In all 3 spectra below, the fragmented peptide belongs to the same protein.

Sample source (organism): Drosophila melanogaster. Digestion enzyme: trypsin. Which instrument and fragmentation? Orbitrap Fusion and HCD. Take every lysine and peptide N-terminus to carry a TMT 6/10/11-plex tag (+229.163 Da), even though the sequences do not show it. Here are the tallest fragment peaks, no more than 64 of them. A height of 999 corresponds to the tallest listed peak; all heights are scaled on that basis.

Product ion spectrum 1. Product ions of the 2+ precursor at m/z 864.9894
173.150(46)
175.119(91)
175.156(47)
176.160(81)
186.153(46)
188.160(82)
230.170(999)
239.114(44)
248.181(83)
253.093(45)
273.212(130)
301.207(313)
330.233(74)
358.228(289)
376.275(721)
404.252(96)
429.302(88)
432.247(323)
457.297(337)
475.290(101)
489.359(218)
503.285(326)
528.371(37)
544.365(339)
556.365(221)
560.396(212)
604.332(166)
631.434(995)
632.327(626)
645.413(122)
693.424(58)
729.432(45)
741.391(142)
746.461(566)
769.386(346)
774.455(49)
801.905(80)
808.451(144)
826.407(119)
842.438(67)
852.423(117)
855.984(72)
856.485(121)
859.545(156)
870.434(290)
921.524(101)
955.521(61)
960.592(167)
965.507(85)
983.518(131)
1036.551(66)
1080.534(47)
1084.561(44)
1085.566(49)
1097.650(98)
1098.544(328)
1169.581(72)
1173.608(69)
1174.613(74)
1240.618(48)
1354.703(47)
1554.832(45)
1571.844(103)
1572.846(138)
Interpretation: AMAEHTIDAAIK [near certain, 99%]
Annotated peaks:
173.150(46) = ?
175.119(91) = ?
175.156(47) = ?
176.160(81) = ?
186.153(46) = ?
188.160(82) = ?
230.170(999) = cleaved tag
239.114(44) = internal HT
248.181(83) = ?
253.093(45) = ?
273.212(130) = a1
301.207(313) = b1
330.233(74) = ?
358.228(289) = ?
376.275(721) = y1
404.252(96) = a2
429.302(88) = ?
432.247(323) = b2
457.297(337) = ?
475.290(101) = a3
489.359(218) = y2
503.285(326) = b3
528.371(37) = ?
544.365(339) = ?
556.365(221) = ?
560.396(212) = y3
604.332(166) = a4
631.434(995) = y4
632.327(626) = b4
645.413(122) = ?
693.424(58) = ?
729.432(45) = y5-NH3
741.391(142) = a5
746.461(566) = y5
769.386(346) = b5
774.455(49) = ?
801.905(80) = ?
808.451(144) = ?
826.407(119) = ?
842.438(67) = a6
852.423(117) = b6-H2O
855.984(72) = prec-H2O++
856.485(121) = prec-H2O++ isotope
859.545(156) = y6
870.434(290) = b6
921.524(101) = ?
955.521(61) = a7
960.592(167) = y7
965.507(85) = b7-H2O
983.518(131) = b7
1036.551(66) = ?
1080.534(47) = b8-H2O
1084.561(44) = ?
1085.566(49) = ?
1097.650(98) = y8
1098.544(328) = b8
1169.581(72) = b9
1173.608(69) = ?
1174.613(74) = ?
1240.618(48) = b10
1354.703(47) = ?
1554.832(45) = ?
1571.844(103) = ?
1572.846(138) = ?

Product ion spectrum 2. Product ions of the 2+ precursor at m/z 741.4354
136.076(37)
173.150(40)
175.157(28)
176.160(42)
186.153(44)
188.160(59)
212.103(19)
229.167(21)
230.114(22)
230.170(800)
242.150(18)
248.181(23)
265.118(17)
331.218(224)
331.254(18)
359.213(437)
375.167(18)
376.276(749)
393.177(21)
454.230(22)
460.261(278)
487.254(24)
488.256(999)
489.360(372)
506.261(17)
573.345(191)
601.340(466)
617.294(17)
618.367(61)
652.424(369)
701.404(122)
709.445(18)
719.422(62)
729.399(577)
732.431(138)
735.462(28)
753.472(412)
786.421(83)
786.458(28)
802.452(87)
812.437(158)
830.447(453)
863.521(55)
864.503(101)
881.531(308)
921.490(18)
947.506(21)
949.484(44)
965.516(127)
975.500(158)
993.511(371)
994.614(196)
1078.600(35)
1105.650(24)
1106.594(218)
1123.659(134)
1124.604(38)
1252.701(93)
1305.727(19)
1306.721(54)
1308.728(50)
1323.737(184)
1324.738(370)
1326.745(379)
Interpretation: EEIQTYIK [near certain, 99%]
Annotated peaks:
136.076(37) = immonium Y
173.150(40) = ?
175.157(28) = ?
176.160(42) = ?
186.153(44) = ?
188.160(59) = ?
212.103(19) = internal QT-H2O
229.167(21) = ?
230.114(22) = internal QT
230.170(800) = cleaved tag
242.150(18) = internal IQ
248.181(23) = ?
265.118(17) = internal TY
331.218(224) = a1
331.254(18) = ?
359.213(437) = b1
375.167(18) = internal QTY-H2O
376.276(749) = y1
393.177(21) = internal QTY
454.230(22) = ?
460.261(278) = a2
487.254(24) = ?
488.256(999) = b2
489.360(372) = y2
506.261(17) = internal IQTY
573.345(191) = a3
601.340(466) = b3
617.294(17) = ?
618.367(61) = ?
652.424(369) = y3
701.404(122) = a4
709.445(18) = ?
719.422(62) = ?
729.399(577) = b4
732.431(138) = prec-H2O++
735.462(28) = y4-H2O
753.472(412) = y4
786.421(83) = ?
786.458(28) = ?
802.452(87) = a5
812.437(158) = b5-H2O
830.447(453) = b5
863.521(55) = y5-H2O
864.503(101) = y5-NH3
881.531(308) = y5
921.490(18) = ?
947.506(21) = ?
949.484(44) = ?
965.516(127) = a6
975.500(158) = b6-H2O
993.511(371) = b6
994.614(196) = y6
1078.600(35) = a7
1105.650(24) = y7-H2O
1106.594(218) = b7
1123.659(134) = y7
1124.604(38) = ?
1252.701(93) = ?
1305.727(19) = ?
1306.721(54) = ?
1308.728(50) = ?
1323.737(184) = ?
1324.738(370) = ?
1326.745(379) = ?

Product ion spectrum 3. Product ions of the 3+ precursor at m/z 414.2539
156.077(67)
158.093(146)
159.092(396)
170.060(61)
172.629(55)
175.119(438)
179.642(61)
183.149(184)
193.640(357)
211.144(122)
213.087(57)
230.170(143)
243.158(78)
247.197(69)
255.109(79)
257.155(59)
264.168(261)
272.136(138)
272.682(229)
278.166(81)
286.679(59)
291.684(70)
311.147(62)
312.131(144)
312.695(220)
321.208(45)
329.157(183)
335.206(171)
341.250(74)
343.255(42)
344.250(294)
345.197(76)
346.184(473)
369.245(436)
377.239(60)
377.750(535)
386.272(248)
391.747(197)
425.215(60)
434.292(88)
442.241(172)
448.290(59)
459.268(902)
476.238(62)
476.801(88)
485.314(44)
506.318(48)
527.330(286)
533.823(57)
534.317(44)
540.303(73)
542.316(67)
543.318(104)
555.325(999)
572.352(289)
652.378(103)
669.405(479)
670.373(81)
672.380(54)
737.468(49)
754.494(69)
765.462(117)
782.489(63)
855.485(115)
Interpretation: RWPIIGNR [near certain, 99%]
Annotated peaks:
156.077(67) = ?
158.093(146) = y1-NH3
159.092(396) = immonium W
170.060(61) = ?
172.629(55) = ?
175.119(438) = y1
179.642(61) = ?
183.149(184) = internal PI-CO
193.640(357) = b1++
211.144(122) = internal PI
213.087(57) = ?
230.170(143) = cleaved tag
243.158(78) = ?
247.197(69) = ?
255.109(79) = ?
257.155(59) = ?
264.168(261) = ?
272.136(138) = y2-NH3
272.682(229) = ?
278.166(81) = b2-NH3++
286.679(59) = b2++
291.684(70) = ?
311.147(62) = ?
312.131(144) = ?
312.695(220) = ?
321.208(45) = ?
329.157(183) = y3-NH3
335.206(171) = b3++
341.250(74) = ?
343.255(42) = ?
344.250(294) = ?
345.197(76) = ?
346.184(473) = y3
369.245(436) = ?
377.239(60) = ?
377.750(535) = ?
386.272(248) = b1
391.747(197) = b4++
425.215(60) = ?
434.292(88) = ?
442.241(172) = y4-NH3
448.290(59) = b5++
459.268(902) = y4
476.238(62) = ?
476.801(88) = b6++
485.314(44) = ?
506.318(48) = ?
527.330(286) = ?
533.823(57) = b7++
534.317(44) = ?
540.303(73) = ?
542.316(67) = ?
543.318(104) = ?
555.325(999) = b2-NH3
572.352(289) = b2
652.378(103) = b3-NH3
669.405(479) = b3
670.373(81) = ?
672.380(54) = ?
737.468(49) = ?
754.494(69) = a4
765.462(117) = b4-NH3
782.489(63) = b4
855.485(115) = y7

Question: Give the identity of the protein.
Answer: Glycerol-3-phosphate dehydrogenase (Gpo1, Q7K569).

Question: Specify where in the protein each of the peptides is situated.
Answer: AMAEHTIDAAIK (435-446), RWPIIGNR (513-520), EEIQTYIK (617-624).

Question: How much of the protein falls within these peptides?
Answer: Coverage: 28 of 724 residues, 4%.